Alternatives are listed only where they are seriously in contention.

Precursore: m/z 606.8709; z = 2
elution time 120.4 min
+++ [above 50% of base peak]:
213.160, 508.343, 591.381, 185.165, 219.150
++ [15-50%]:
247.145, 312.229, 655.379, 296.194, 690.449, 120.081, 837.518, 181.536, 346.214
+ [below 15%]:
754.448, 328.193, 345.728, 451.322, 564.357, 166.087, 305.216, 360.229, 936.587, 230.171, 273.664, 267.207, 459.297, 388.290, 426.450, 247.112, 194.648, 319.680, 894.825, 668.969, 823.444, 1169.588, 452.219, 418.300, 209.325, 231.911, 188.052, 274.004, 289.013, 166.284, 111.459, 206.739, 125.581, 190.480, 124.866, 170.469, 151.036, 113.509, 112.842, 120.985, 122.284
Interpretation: VLVFVM[Oxidation]GK[TMTpro], probability 99%
Modified residues: oxidation on M6 and a TMTpro tag on K8
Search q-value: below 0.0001
Species: Mus musculus
Matched peaks: 213.160: b2; 508.343: y2; 591.381: y3-CH4SO; 185.165: a2; 219.150: internal VF-CO; 247.145: internal VF; 312.229: b3; 655.379: y3; 690.449: y4-CH4SO; 120.081: immonium F; 837.518: y5-CH4SO; 346.214: internal VFV; 754.448: y4; 451.322: y1; 305.216: intact tag; 360.229: internal LVF; 936.587: y6-CH4SO; 459.297: b4; 247.112: internal VM[Oxidation]

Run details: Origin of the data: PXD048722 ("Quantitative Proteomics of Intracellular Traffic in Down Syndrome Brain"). The sample derives from Mus musculus. The sample: strain: Ts65Dn x B6C3F1 offspring; material: cerebral cortex synaptic fraction; extract: Triton-insoluble synaptic fraction. The protease here was trypsin. Spectra were acquired on Orbitrap Fusion.